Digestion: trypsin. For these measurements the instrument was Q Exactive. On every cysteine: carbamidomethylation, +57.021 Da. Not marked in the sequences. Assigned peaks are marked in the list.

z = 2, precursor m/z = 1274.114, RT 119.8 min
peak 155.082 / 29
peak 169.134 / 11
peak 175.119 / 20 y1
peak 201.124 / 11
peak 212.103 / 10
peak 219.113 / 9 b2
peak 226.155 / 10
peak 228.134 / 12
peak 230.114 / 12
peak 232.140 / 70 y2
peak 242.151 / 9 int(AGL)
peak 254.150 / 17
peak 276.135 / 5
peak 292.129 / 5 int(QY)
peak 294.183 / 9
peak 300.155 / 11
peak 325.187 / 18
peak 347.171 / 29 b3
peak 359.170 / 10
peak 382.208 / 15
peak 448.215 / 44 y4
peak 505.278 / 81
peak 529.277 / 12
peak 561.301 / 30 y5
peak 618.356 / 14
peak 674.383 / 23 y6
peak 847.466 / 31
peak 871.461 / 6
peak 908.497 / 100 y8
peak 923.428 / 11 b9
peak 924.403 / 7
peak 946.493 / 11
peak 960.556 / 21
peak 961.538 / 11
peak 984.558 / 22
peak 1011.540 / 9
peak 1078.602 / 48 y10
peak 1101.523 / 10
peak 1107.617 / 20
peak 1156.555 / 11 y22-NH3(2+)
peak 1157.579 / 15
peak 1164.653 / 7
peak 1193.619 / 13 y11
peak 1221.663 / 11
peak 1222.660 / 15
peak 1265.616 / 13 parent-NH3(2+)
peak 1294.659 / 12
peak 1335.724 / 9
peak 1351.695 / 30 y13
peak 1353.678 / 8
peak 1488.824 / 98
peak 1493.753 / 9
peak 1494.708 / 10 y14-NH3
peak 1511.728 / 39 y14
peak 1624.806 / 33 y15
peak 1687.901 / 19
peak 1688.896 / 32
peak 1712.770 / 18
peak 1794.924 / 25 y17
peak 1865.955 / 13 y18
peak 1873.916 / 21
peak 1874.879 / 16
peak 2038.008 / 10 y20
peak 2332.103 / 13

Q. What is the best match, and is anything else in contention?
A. FAQYGDAGLLCGTDGLPHLITDGR (0.90)

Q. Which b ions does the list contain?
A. b2, b3 and b9.

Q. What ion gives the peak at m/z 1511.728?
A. Ion y14 is the peak at m/z 1511.728: the last 14 residues (CGTDGLPHLITDGR), charge 1+.

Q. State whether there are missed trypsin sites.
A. None were missed.